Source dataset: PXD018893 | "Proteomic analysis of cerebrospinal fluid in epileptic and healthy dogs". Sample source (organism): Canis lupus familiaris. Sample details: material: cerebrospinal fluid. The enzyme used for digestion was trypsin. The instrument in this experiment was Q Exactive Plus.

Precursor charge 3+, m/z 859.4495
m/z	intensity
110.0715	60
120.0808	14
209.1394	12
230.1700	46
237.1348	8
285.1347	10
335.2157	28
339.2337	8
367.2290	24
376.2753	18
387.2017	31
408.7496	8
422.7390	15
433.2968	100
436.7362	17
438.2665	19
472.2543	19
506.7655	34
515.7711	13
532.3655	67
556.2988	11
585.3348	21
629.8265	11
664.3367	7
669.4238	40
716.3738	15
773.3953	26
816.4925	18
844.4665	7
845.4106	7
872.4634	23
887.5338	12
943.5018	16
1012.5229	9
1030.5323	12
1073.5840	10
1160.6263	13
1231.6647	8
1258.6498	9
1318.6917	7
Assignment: [TMT6plex]-HAFMGVASVESASGEAFHVGK[TMT6plex]
Conf.: very strong, 99%
Mods: a TMT 6/10/11-plex tag on the N-terminus and a TMT 6/10/11-plex tag on K21 | Molecular formula: C109[13C]8H180N28[15N]2O33S | Calculated monoisotopic mass: 2575.3259 Da | Bond coverage: 18 of 20 | Protein match: Alpha-2-HS-glycoprotein (AHSG, A0A8C0P2U0) | Protein positions: 316-336 | Organism: Canis lupus | Measured neutral mass: 2575.327 Da | Order not shown by the fragments: V9-E10, G14-E15
Fragment matches: 376.28 -> y1, 433.30 -> y2, 532.37 -> y3, 669.42 -> y4, 335.22 -> y4++, 816.49 -> y5, 408.75 -> y5++, 887.53 -> y6, 1073.58 -> y8, 1160.63 -> y9, 1231.66 -> y10, 1318.69 -> y11, 367.23 -> b1, 438.27 -> b2, 585.33 -> b3, 716.37 -> b4, 773.40 -> b5, 387.20 -> b5++, 872.46 -> b6, 436.74 -> b6++, 943.50 -> b7, 472.25 -> b7++, 1030.53 -> b8, 515.77 -> b8++, 1258.65 -> b10, 629.83 -> b10++, 845.41 -> b15++, 1012.52 -> b8-H2O, 506.77 -> b8-H2O++, 556.30 -> b9-H2O++, 664.34 -> b11-H2O++, 339.23 -> a1, 844.47 -> a6, 209.14 -> internal HV-CO, 237.13 -> internal HV, 285.13 -> internal FH, 110.07 -> imm H, 120.08 -> imm F, 230.17 -> whole tag